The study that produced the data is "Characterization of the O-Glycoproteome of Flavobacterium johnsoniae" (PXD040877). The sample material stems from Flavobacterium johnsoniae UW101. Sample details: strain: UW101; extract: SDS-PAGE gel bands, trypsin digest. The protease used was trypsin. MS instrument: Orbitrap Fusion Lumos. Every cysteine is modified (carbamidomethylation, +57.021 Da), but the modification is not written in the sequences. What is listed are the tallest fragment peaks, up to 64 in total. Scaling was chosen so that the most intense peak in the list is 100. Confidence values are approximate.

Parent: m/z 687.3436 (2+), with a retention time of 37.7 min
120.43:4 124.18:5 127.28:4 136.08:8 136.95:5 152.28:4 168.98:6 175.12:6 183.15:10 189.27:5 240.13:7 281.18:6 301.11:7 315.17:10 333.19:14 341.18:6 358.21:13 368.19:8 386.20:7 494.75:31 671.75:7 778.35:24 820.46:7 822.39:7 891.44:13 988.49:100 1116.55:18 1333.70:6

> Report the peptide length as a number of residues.
Number of residues: 14.

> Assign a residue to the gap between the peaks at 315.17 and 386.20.
The separation is 71.03, consistent with alanine (A) at residue mass 71.04.

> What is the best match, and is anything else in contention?
SGLGAPLGCLDSAR
Posterior probability: 0.99

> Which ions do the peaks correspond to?
- 175.12: y1
- 333.19: y3
- 778.35: y7
- 891.44: y8
- 988.49: y9
- 494.75: y9²⁺
- 1116.55: y11
- 315.17: b4
- 386.20: b5
- 240.13: b3-H2O
- 368.19: b5-H2O
- 358.21: a5

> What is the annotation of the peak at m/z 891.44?
The peak at m/z 891.44 is the ion y8, which here means the last 8 residues (LGCLDSAR), charge 1+.

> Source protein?
glutaryl-CoA dehydrogenase (ETF) (Fjoh_1290, A5FKE5), residues 238 to 251.